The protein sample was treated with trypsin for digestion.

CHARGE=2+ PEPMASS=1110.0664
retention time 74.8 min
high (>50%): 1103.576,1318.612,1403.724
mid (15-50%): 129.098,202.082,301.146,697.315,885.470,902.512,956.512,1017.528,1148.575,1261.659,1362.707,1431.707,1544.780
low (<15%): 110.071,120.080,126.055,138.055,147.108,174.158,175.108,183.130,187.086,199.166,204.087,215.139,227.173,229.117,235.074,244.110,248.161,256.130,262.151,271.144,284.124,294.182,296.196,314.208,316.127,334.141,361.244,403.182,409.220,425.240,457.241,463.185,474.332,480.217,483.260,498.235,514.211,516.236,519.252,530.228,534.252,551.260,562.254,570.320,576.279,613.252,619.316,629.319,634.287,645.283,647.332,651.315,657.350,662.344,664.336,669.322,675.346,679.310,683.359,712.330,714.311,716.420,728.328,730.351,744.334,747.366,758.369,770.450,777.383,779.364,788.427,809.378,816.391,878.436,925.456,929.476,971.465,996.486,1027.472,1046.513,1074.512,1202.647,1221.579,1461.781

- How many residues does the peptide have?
  20 residues in total.

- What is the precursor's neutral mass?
  From (m/z − 1.00728) × 2 we get 2218.118 Da.

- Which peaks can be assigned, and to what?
  248.161 y_2 +TK; 361.244 y_3 +I; 474.332 y_4 +I; 716.420 y_7 +GNA; 902.512 y_8 +W; 1017.528 y_9 +D; 1148.575 y_10 +M; 1261.659 y_11 +L; 1362.707 y_12 +T; 1461.781 y_13 +V; 227.173 b_2 +LL; 314.208 b_3 +S; 629.319 b_6 +EGE; 758.369 b_7 +E; 885.470 y_8-NH3; 296.196 b_3-H2O; 425.240 b_4-H2O

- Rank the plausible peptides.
  LLSEGEEVTLMDWGNAIITK
Confidence: secure
Probable second peptide in the scan: DLSM[Oxidation]VILLPDSIEDESTGLR/2 at m/z 1110.06, with 229.117 b_2; 463.185 b_4; 562.254 b_5; 662.344 y_6; 788.427 b_7; 1318.612 y_12; 1544.780 y_14